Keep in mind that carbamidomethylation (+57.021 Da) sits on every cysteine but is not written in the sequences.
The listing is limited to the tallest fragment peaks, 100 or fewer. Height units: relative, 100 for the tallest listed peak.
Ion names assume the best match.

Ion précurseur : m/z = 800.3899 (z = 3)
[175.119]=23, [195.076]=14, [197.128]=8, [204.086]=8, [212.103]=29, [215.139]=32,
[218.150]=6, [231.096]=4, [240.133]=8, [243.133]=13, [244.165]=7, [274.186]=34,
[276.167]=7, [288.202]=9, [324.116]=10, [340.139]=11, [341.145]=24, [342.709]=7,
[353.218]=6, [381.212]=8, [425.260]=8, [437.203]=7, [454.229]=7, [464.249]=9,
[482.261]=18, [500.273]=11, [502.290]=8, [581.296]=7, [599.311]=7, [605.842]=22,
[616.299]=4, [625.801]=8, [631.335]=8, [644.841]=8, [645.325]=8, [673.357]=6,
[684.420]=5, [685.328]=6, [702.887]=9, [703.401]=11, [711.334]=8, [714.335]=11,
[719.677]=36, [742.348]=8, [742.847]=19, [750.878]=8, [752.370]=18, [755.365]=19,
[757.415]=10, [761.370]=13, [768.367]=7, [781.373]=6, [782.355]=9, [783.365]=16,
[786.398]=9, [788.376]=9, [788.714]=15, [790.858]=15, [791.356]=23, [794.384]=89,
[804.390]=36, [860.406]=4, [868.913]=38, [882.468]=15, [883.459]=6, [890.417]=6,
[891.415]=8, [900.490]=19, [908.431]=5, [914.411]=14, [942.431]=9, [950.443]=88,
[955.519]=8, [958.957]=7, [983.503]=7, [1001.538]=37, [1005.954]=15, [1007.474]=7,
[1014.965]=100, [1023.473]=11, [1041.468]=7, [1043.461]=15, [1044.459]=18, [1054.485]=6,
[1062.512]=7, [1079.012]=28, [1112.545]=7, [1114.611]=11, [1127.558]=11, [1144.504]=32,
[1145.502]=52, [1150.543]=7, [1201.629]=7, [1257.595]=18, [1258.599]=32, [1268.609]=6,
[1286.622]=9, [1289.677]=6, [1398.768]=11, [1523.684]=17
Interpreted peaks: 175.12 is y1, 215.14 is a2, 243.13 is b2, 274.19 is y2, 353.22 is b3-18, 482.26 is b4-18, 500.27 is b4, 502.29 is y4, 616.30 is b10-18^2, 631.34 is y5, 645.33 is b5-18, 711.33 is y11^2, 719.68 is y17^3, 752.37 is y12-17^2, 794.38 is precursor-18^3, 804.39 is y13^2, 860.41 is y14-17^2, 868.91 is y14^2, 891.42 is y7-17, 950.44 is y15^2, 1005.95 is y16-18^2, 1014.97 is y16^2, 1054.49 is b17-18^2, 1079.01 is y17^2, 1150.54 is y9
Shortlist:
* ELKEYESVRDQNNYEVEVR (0.99)
PTMs: none | Formula: C102H159N29O38 | Matched intensity: 42% | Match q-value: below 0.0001 | Measured neutral mass: 2398.148 Da | Order taken from the database: E1-L2, S7-V8, R9-D10, Q11-Y14, V16-E17

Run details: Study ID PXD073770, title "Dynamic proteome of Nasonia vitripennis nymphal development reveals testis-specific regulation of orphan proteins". Material from Nasonia vitripennis was analysed. Proteins were proteolysed with trypsin. Which instrument? Q Exactive HF.